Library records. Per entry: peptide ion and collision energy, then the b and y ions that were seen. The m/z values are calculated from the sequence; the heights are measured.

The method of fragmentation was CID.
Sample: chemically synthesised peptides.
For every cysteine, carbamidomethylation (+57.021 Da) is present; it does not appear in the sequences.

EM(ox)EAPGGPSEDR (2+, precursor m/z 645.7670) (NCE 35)
277.09	17	b2
290.15	16	y2
359.16	1	y7^2
406.13	21	b3
407.69	75	y8^2
419.19	10	y3
443.21	17	y9^2
477.16	89	b4
506.22	4	y4
507.73	9	y10^2
574.22	4	b5
581.25	3	y11^2
603.27	65	y5
631.24	6	b6
660.29	46	y6
688.26	11	b7
717.32	37	y7
785.31	1	b8
814.37	999	y8
872.35	2	b9
885.41	56	y9
1001.39	6	b10
1014.45	35	y10
1116.42	3	b11
1161.48	1	y11

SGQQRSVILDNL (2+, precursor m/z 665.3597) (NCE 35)
246.14	119	y2
273.12	10	b3
322.66	1	b6^2
361.17	209	y3
372.19	6	b7^2
401.18	14	b4
428.74	41	b8^2
465.27	2	y8^2
474.26	427	y4
485.28	125	b9^2
529.30	16	y9^2
542.79	321	b10^2
557.28	80	b5
587.34	269	y5
593.33	31	y10^2
599.81	513	b11^2
621.84	3	y11^2
644.31	39	b6
686.41	29	y6
743.38	434	b7
773.44	27	y7
856.46	999	b8
929.54	28	y8
969.55	718	b9
1057.60	19	y9
1084.57	254	b10
1185.66	1	y10
1198.62	8	b11

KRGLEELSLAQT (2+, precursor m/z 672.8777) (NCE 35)
248.12	37	y2
285.20	28	b2
319.16	30	y3
342.22	6	b3
357.20	9	b6^2
413.74	26	b7^2
432.25	18	y4
455.31	44	b4
457.26	54	b8^2
513.80	216	b9^2
519.28	36	y5
549.32	341	b10^2
584.35	150	b5
613.35	999	b11^2
632.36	49	y6
713.39	182	b6
761.40	29	y7
826.48	386	b7
890.45	7	y8
913.51	136	b8
1003.53	2	y9
1026.59	430	b9
1060.55	11	y10
1097.63	621	b10
1216.65	47	y11
1225.69	12	b11

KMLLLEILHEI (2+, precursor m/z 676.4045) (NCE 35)
260.14	29	b2
261.14	51	y2
300.20	25	b5^2
364.72	16	b6^2
373.23	75	b3
377.21	7	y6^2
398.20	130	y3
421.26	17	b7^2
486.31	178	b4
490.29	50	y8^2
511.29	154	y4
546.34	361	b9^2
546.84	82	y9^2
599.39	279	b5
610.86	999	b10^2
612.36	178	y10^2
624.37	241	y5
728.44	128	b6
753.41	273	y6
841.52	203	b7
866.50	319	y7
954.61	260	b8
979.58	145	y8
1091.66	168	b9
1092.67	293	y9
1220.71	70	b10
1223.71	229	y10

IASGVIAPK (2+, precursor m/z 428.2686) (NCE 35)
147.11	4	y1
185.13	273	b2
244.17	93	y2
272.16	32	b3
315.20	81	y3
329.18	7	b4
336.21	25	y7^2
371.73	2	y8^2
527.36	16	y5
541.33	47	b6
584.38	55	y6
612.37	51	b7
671.41	999	y7
709.42	2	b8
742.45	107	y8

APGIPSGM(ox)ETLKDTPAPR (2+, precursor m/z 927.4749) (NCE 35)
272.17	14	y2
339.20	64	b4
343.21	3	y3
436.26	4	b5
440.26	64	y4
523.29	19	b6
541.31	607	y5
564.31	2	y10^2
580.31	3	b7
599.81	1	b12^2
656.34	95	y6
657.32	22	b13^2
666.33	25	y12^2
707.85	2	b14^2
709.85	21	y13^2
756.37	5	b15^2
758.38	999	y14^2
784.43	63	y7
814.92	104	y15^2
840.42	8	b17^2
843.43	434	y16^2
856.39	30	b9
891.96	135	y17^2
897.52	77	y8
957.43	34	b10
998.56	66	y9
1070.52	22	b11
1127.61	34	y10
1198.61	39	b12
1274.64	17	y11
1313.64	349	b13
1331.66	37	y12
1414.69	32	b14
1418.69	22	y13
1511.74	1	b15
1515.75	540	y14
1582.78	7	b16
1628.83	2	y15
1685.85	10	y16

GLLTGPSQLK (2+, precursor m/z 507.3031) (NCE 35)
147.11	9	y1
171.11	73	b2
260.20	53	y2
284.20	260	b3
286.67	1	y5^2
315.18	4	y6^2
365.71	23	y7^2
385.24	492	b4
388.26	13	y3
422.25	843	y8^2
442.27	264	b5
475.29	10	y4
478.79	15	y9^2
539.32	3	b6
572.34	494	y5
626.35	16	b7
629.36	931	y6
730.41	999	y7
754.41	66	b8
843.49	196	y8
867.49	93	b9

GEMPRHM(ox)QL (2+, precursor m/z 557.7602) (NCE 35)
187.07	44	b2
260.16	33	y2
272.63	2	y4^2
286.14	2	b5^2
318.11	23	b3
350.68	3	y5^2
354.67	15	b6^2
399.21	418	y6^2
407.20	99	y3
415.16	7	b4
428.18	90	b7^2
464.73	999	y7^2
492.21	337	b8^2
529.25	15	y8^2
544.25	45	y4
571.27	56	b5
700.36	28	y5
708.32	223	b6
797.41	339	y6
855.36	127	b7
928.45	37	y7
983.42	3	b8
1057.49	1	y8

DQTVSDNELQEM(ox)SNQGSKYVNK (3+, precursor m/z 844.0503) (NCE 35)
244.09	15	b2
261.16	2	y2
262.15	1	y4^2
326.19	1	y5^2
345.14	18	b3
360.22	3	y3
369.71	1	y6^2
398.22	14	y7^2
444.21	16	b4
462.25	2	y8^2
519.27	4	y9^2
523.29	4	y4
531.24	5	b5
562.79	10	y10^2
636.31	12	y11^2
646.27	6	b6
651.38	5	y5
700.83	13	y12^2
738.41	7	y6
760.31	3	b7
764.86	19	y13^2
795.44	9	y7
821.40	26	y14^2
885.92	22	y15^2
889.35	5	b8
923.49	6	y8
942.94	31	y16^2
1000.45	106	y17^2
1002.44	6	b9
1004.43	2	b18^2
1037.54	5	y9
1043.97	999	y18^2
1085.96	6	b19^2
1093.51	383	y19^2
1124.57	2	y10
1130.50	4	b10
1135.50	94	b20^2
1144.03	506	y20^2
1192.52	1	b21^2
1208.06	1	y21^2
1259.54	1	b11
1271.60	1	y11

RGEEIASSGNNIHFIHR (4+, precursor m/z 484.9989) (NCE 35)
142.43	1	y3^3
172.09	3	b3^2
175.12	22	y1
191.45	1	y4^3
213.13	3	y3^2
214.13	6	b2
236.61	5	b4^2
237.13	4	y5^3
293.15	53	b5^2
312.18	9	y2
328.67	297	b6^2
343.17	20	b3
350.86	5	y8^3
355.20	30	y5^2
369.87	11	y9^3
372.19	99	b7^2
398.88	47	y10^3
411.74	26	y6^2
415.70	75	b8^2
425.26	29	y3
427.89	446	y11^3
444.21	23	b9^2
451.57	326	y12^3
455.89	33	b13^3
472.22	347	b4
489.26	1	y13^3
501.24	10	b10^2
504.91	9	b14^3
525.78	36	y8^2
532.27	16	y14^3
554.29	447	y9^2
558.26	20	b11^2
572.33	36	y4
575.29	15	y15^3
585.30	492	b5
588.29	43	b16^3
594.30	10	y16^3
597.81	443	y10^2
614.80	31	b12^2
641.33	999	y11^2
656.34	181	b6
676.84	255	y12^2
683.33	8	b13^2
709.39	17	y5
733.39	2	y13^2
743.37	29	b7
756.86	7	b14^2
813.41	4	b15^2
822.47	7	y6
830.40	3	b8
862.43	1	y15^2
887.42	1	b9
1001.46	1	b10
1050.56	1	y8

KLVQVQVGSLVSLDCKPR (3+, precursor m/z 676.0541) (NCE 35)
235.16	38	b4^2
242.19	60	b2
272.17	245	y2
280.65	241	y4^2
338.17	86	y5^2
341.25	115	b3
348.72	55	b6^2
398.26	46	b7^2
400.27	86	y3
438.22	154	y7^2
469.31	79	b4
470.28	100	b9^2
487.76	193	y8^2
526.83	67	b10^2
544.30	113	y9^2
560.30	491	y4
568.38	189	b5
576.36	55	b11^2
616.33	144	y11^2
665.86	113	y12^2
676.42	14	b13^2
696.44	73	b6
729.89	202	y13^2
779.42	388	y14^2
788.41	167	y6
795.51	107	b7
843.45	421	y15^2
852.53	72	b8
875.44	999	y7
892.99	992	y16^2
926.52	84	b17^2
939.56	212	b9
949.53	840	y17^2
974.51	238	y8
1052.65	382	b10
1087.59	26	y9
1151.71	114	b11
1174.62	28	y10
1231.65	34	y11
1238.75	40	b12
1330.71	20	y12
1351.83	14	b13
1458.77	6	y13
1466.86	90	b14